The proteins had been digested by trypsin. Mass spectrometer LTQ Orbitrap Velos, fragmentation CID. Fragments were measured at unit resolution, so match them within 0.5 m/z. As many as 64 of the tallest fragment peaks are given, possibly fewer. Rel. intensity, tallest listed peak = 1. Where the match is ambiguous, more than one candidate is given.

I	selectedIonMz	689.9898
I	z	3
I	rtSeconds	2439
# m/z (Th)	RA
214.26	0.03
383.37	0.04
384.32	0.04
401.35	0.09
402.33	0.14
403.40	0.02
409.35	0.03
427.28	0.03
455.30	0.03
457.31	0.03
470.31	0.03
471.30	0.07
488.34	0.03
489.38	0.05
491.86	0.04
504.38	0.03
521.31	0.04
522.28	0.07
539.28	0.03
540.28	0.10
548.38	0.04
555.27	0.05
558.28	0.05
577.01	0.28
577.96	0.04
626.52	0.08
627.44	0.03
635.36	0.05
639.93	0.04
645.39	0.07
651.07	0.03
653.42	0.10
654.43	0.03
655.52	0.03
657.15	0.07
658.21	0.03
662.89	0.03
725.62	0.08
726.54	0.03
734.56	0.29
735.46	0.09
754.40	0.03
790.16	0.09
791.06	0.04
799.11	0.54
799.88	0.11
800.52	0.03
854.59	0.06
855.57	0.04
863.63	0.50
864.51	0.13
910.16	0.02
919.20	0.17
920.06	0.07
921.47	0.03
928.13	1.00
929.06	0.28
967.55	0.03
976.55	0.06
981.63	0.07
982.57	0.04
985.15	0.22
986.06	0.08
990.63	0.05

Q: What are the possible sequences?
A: VNEEEESVGLDLAQHNER
How sure: high, 99%
Close rivals: n/a

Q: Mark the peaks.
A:
b(2)	214.26
y(9) 2+	548.38
y(4)	555.27
y(10) 2+	577.01
y(11) 2+	626.52
y(13)-H2O 2+	725.62
y(13) 2+	734.56
y(6)	754.40
y(14)-H2O 2+	790.16
y(14) 2+	799.11
y(15) 2+	863.63
y(16)-H2O 2+	919.20
y(16) 2+	928.13
y(17) 2+	985.15

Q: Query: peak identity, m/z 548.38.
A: m/z 548.38: y(9) 2+, the last 9 residues (LDLAQHNER), charge 2+.

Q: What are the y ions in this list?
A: y4, y6, y9, y10, y11, y13, y14, y15, y16 and y17.

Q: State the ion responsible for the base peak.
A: m/z 928.13 is identified as y(16) 2+, representing the last 16 residues (EEEESVGLDLAQHNER), charge 2+.